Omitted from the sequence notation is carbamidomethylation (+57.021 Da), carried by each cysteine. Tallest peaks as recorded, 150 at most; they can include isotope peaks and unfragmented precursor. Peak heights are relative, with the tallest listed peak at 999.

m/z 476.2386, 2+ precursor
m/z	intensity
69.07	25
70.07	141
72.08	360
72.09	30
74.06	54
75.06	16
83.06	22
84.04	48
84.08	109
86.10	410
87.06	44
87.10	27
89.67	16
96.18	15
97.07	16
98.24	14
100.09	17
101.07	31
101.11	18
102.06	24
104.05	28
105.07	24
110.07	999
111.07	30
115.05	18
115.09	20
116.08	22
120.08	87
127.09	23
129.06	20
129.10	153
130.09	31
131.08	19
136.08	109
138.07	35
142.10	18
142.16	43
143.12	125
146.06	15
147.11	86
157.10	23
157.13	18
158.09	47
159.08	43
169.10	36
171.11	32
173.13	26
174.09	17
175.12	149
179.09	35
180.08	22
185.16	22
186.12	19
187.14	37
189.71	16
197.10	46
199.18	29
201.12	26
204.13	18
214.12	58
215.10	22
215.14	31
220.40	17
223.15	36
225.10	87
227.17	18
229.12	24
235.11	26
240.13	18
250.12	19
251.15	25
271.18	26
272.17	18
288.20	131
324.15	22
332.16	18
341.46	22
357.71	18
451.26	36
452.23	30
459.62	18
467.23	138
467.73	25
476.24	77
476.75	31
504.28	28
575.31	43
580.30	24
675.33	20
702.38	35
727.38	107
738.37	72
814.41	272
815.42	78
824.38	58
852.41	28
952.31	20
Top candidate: HSFEYLR
Est. probability: 99%
Also possible: none close
PTMs: none
Mass error: +1.7 ppm
Matched intensity: 52%
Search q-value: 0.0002
Protein match: Asparagine--tRNA ligase (asnS, B0MGM0)
Measured neutral mass: 950.463 Da
Order not shown by the fragments: none
Peak assignments:
immonium H: 110.07
immonium L/I: 86.10
y6: 814.41
y1: 175.12
prec-H2O^2+: 467.23
y2: 288.20
immonium Y: 136.08
y5: 727.38
b2: 225.10
immonium F: 120.08
y6 13C: 815.42
prec^2+: 476.24
immonium E-H2O: 84.04
y1-NH3: 158.09
a2: 197.10
y3: 451.26
immonium H 13C: 111.07
immonium L/I 13C: 87.10
internal SF: 235.11
y2-NH3: 271.18
prec-H2O^2+ 13C: 467.73
y4: 580.30
immonium E: 102.06

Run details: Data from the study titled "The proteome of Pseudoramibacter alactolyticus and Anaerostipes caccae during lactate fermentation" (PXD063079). The study's record names Anaerostipes caccae and Pseudoramibacter alactolyticus. Sample details: material: cells; time: mid-exponential phase. The sample was digested using trypsin. Instrument = Q Exactive; fragmentation = HCD.